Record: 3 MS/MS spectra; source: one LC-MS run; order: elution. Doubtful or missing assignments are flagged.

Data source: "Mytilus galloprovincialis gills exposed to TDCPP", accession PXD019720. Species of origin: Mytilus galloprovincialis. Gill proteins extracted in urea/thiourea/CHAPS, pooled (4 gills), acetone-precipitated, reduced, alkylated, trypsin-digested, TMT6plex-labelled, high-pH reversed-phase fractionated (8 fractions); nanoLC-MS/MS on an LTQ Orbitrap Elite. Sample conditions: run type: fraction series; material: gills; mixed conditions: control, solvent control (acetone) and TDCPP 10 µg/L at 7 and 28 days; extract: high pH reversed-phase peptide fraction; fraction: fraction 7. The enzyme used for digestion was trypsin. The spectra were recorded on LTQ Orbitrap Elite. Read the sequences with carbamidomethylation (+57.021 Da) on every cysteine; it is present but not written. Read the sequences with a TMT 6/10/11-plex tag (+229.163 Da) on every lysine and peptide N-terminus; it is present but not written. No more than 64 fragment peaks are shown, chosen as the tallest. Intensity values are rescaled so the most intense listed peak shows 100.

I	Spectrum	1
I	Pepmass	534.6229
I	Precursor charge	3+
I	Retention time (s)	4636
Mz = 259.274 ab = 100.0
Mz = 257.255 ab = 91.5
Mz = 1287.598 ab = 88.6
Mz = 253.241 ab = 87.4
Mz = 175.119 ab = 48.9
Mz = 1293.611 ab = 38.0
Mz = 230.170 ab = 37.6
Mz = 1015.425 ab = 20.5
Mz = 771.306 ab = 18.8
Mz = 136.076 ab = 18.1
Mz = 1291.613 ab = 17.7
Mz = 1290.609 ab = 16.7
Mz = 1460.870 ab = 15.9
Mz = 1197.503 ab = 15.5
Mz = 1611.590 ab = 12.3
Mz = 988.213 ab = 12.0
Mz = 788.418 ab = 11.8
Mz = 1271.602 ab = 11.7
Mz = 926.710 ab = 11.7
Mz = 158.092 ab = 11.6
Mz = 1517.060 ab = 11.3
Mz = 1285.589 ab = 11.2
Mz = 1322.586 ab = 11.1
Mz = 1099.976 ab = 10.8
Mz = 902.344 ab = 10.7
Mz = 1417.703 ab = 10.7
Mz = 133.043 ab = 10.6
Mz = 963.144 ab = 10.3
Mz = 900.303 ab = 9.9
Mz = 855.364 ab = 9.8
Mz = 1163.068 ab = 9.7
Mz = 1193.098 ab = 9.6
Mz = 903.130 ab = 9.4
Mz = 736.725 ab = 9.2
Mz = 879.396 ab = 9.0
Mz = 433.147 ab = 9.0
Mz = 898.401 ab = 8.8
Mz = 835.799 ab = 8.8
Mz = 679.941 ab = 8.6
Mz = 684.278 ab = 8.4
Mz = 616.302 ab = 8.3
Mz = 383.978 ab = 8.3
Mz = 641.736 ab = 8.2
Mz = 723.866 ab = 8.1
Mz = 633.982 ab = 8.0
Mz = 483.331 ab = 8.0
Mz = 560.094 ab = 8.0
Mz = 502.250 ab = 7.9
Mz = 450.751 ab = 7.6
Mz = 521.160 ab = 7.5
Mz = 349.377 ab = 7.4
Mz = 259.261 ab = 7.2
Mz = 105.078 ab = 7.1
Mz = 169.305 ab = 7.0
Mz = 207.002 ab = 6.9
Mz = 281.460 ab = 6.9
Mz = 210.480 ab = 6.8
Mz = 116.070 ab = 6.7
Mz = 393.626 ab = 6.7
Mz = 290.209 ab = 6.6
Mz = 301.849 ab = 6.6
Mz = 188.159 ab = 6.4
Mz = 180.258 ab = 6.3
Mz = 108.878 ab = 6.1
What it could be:
  KLMSAYCDR | 90%
Explained intensity: 18%; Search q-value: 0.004; Protein match: Small ubiquitin-related modifier (MGAL_10B028071, A0A8B6BTU3); Organism: Mytilus galloprovincialis; Order not fixed by the main ion series: A5-D8
Peak identities:
ion	m/z
imm. C(cam)	133.043
imm. Y	136.076
y1-NH3+	158.092
y1+	175.119
tag ion	230.170
y3-NH3+	433.147
y5+	684.278
y6+	771.306
y7+	902.344
y8+	1015.425

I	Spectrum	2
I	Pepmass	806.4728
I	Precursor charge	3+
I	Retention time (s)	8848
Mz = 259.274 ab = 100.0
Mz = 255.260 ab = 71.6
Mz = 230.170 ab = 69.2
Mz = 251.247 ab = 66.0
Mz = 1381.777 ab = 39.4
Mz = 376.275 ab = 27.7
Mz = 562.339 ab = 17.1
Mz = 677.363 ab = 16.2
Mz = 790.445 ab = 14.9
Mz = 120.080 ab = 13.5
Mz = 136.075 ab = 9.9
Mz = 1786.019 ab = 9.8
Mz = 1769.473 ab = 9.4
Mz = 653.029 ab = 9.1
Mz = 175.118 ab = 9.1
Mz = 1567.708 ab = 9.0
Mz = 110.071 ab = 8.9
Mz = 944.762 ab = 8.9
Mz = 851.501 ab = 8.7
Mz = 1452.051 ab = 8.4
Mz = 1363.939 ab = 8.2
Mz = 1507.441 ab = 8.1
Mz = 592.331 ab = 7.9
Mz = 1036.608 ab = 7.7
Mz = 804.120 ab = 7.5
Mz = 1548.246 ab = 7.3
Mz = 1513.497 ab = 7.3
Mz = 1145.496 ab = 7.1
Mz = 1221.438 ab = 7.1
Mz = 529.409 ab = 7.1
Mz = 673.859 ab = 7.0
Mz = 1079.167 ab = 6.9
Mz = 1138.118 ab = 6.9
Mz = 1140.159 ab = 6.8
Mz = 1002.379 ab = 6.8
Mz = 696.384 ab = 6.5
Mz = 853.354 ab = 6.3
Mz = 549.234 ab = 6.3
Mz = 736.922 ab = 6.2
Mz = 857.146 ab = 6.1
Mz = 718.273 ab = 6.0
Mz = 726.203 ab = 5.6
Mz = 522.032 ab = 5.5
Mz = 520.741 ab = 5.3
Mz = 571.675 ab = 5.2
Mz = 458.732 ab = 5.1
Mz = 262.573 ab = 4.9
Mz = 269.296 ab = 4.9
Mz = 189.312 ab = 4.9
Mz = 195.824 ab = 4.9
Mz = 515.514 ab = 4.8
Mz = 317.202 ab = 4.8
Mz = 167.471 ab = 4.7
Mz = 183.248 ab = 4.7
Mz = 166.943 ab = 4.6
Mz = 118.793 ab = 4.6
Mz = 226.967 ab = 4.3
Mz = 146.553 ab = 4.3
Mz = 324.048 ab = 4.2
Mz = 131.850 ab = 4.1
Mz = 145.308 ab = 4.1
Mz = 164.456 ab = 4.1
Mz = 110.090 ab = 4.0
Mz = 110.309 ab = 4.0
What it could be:
  SQFSKPGPLNLLDADK | 90%
Explained intensity: 28%; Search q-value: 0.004; Protein match: Dystonin (MGAL_10B065686, A0A8B6GZS7); Organism: Mytilus galloprovincialis; Order not fixed by the main ion series: Q2-F3, S4-K5, P6-L11, A14-D15
Peak identities:
ion	m/z
imm. F	120.080
tag ion	230.170
b1+	317.202
y1+	376.275
y3+	562.339
b3+	592.331
y4+	677.363
y5+	790.445
b5+	1036.608
y11+	1381.777

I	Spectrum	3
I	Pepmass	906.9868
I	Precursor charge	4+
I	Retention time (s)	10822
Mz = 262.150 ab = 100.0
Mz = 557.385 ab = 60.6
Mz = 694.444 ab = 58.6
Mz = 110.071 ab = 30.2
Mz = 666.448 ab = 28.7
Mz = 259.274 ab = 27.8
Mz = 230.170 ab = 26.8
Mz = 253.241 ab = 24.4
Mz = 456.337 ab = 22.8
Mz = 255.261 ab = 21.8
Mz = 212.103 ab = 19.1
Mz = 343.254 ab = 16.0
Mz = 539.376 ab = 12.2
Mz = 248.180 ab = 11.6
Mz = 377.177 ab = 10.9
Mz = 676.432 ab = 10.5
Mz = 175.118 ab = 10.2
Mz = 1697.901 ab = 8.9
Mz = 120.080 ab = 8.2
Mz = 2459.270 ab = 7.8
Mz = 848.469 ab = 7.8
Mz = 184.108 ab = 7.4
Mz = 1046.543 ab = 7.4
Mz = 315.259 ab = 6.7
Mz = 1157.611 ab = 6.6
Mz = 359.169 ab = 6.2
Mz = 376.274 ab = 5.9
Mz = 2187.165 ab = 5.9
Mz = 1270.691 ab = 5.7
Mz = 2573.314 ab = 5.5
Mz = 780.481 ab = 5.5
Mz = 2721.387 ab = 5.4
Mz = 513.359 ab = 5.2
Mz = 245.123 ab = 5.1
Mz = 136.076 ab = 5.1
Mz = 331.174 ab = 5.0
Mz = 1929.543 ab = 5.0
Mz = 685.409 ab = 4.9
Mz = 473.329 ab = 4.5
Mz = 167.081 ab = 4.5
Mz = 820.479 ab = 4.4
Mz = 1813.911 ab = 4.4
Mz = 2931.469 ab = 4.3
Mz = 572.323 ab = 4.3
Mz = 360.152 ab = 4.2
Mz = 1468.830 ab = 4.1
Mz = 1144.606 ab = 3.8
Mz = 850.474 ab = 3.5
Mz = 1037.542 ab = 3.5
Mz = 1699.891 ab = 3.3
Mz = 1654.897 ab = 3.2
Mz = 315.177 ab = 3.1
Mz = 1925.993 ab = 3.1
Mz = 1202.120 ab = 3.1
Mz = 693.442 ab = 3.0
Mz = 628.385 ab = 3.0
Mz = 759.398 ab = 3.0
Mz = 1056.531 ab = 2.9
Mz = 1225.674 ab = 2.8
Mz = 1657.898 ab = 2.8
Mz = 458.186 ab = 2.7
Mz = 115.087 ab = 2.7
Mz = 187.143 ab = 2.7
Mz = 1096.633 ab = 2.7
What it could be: no confident match